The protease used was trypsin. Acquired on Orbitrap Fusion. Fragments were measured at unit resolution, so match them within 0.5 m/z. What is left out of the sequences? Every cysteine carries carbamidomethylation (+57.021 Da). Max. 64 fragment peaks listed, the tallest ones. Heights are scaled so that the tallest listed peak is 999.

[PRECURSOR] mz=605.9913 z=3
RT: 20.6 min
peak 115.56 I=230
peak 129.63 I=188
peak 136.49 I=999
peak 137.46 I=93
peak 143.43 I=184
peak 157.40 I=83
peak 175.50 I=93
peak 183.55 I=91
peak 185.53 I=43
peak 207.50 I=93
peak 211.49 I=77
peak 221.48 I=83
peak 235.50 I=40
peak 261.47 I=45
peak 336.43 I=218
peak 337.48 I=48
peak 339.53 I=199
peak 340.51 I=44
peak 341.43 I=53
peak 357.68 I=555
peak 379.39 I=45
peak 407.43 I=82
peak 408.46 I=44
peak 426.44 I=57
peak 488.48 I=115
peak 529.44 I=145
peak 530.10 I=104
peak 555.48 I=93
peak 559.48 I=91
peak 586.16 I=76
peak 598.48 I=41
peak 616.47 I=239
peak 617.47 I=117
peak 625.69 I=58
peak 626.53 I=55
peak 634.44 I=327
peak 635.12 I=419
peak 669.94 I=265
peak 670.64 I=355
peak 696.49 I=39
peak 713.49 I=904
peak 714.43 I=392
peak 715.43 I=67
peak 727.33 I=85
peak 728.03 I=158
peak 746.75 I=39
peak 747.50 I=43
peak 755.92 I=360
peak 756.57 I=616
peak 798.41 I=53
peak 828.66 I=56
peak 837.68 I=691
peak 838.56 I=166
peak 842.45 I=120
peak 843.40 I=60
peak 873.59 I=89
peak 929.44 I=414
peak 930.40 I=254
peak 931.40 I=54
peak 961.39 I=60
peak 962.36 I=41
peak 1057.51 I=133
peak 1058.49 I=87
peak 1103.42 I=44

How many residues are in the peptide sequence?
Peptide length = 18 residues.

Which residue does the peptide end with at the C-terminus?
Arginine [R].

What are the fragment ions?
* 488.48 = y_4
* 559.48 = y_5
* 616.47 = y_6
* 713.49 = y_7
* 357.68 = y_7²⁺
* 842.45 = y_8
* 929.44 = y_9
* 1057.51 = y_10
* 529.44 = y_10²⁺
* 586.16 = y_11²⁺
* 634.44 = y_12²⁺
* 669.94 = y_13²⁺
* 727.33 = y_14²⁺
* 755.92 = y_15²⁺
* 837.68 = y_16²⁺
* 1103.42 = b_11
* 598.48 = y_6-H2O
* 696.49 = y_7-NH3
* 828.66 = y_16-H2O²⁺
* 617.47 = y_6 isotope
* 714.43 = y_7 isotope
* 843.40 = y_8 isotope
* 930.40 = y_9 isotope
* 1058.49 = y_10 isotope

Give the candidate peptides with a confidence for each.
AAYGDAPLKSEPGASLLR - near certain, 99%